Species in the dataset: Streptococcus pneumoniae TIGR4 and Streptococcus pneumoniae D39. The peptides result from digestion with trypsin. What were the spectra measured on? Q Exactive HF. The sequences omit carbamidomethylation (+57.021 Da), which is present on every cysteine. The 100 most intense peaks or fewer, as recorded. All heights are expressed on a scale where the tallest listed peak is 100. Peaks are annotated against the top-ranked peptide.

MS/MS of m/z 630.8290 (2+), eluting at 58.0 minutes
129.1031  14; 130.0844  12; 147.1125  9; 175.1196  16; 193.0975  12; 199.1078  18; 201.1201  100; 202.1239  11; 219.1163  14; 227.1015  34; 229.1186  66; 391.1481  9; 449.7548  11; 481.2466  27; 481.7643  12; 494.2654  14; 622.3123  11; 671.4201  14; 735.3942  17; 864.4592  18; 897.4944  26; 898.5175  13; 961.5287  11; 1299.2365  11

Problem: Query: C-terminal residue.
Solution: Lysine, K.

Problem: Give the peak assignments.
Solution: 147.1125 y1; 494.2654 y4; 622.3123 y5; 735.3942 y6; 864.4592 y7; 481.2466 y8^2+; 229.1186 b2; 129.1031 y1-18; 130.0844 y1-17; 201.1201 a2; 199.1078 internal PE-28; 227.1015 internal PE; 202.1239 a2 iso1

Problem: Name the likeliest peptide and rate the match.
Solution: DLAPEIQSM[Oxidation]IK
Match probability: 99%

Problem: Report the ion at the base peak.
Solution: m/z 201.1201 is identified as a2, representing the first 2 residues (DL), charge 1+, minus CO.